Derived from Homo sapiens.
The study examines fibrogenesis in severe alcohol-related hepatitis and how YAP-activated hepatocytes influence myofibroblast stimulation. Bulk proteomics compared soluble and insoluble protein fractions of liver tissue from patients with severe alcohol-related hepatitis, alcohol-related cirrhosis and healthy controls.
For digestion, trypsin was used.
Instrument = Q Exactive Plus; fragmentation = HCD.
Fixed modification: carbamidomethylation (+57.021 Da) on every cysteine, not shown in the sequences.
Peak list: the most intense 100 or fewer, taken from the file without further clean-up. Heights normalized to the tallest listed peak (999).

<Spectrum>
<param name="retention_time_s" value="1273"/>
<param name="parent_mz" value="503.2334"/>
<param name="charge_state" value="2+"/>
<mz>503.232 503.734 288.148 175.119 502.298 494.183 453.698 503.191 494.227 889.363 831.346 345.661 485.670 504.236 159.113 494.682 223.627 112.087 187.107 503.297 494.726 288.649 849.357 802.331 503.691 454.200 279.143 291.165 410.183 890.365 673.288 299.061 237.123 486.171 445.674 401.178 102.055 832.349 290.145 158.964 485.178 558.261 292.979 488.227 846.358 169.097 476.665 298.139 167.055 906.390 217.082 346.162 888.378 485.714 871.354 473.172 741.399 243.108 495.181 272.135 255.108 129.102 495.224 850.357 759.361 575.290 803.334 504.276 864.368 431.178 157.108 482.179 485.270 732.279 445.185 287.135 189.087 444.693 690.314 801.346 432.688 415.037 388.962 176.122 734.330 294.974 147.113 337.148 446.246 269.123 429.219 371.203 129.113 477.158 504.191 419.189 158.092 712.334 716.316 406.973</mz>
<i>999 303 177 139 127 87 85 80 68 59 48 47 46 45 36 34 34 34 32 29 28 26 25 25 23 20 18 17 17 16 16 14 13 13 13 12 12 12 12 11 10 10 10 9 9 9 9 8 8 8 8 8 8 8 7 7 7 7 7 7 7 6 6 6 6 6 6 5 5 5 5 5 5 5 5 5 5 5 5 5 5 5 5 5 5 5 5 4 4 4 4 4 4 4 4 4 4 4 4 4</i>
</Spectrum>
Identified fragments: Imm-E = 102.055, Imm-R-NH3 = 112.087, Imm-R = 129.113, y1-H2O+ = 157.108, y1-NH3+ = 158.092, a2+ = 159.113, b2-H2O+ = 169.097, y1+ = 175.119, y1+ 13C = 176.122, b2+ = 187.107, int. SE-CO = 189.087, int. SE = 217.082, y2-H2O+ = 272.135, y4-H2O++ = 279.143, y4++ = 288.148, y4++ 13C = 288.649, y2+ = 290.145, b3-H2O+ = 298.139, y5-NH3++ = 337.148, y5++ = 345.661, y5++ 13C = 346.162, y6-H2O++ = 401.178, y6++ = 410.183, y3-NH3+ = 429.219, b4+ = 431.178, y7-H2O++ = 444.693, y7-NH3++ = 445.185, y3+ = 446.246, y7++ = 453.698, y7++ 13C = 454.200, p-H2O++ = 494.227, p-H2O++ 13C = 494.726, p-H2O++ 13C2 = 495.224, p++ = 503.232, p++ 13C = 503.734, p++ 13C2 = 504.236, y4-NH3+ = 558.261, y4+ = 575.290, y5-NH3+ = 673.288, y5+ = 690.314, b6+ = 716.316, y6-H2O+ = 801.346, y6-NH3+ = 802.331, y6-NH3+ 13C = 803.334, b7+ = 831.346, b7+ 13C = 832.349, y7-H2O+ = 888.378, y7-NH3+ = 889.363, y7-NH3+ 13C = 890.365, y7+ = 906.390
Likeliest peptide: VSEDERDR
Assignment confidence: 0.99
Mods: none
Precursor error: -0.1 ppm
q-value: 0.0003
Protein's organism: Homo sapiens
Order not shown by the fragments: none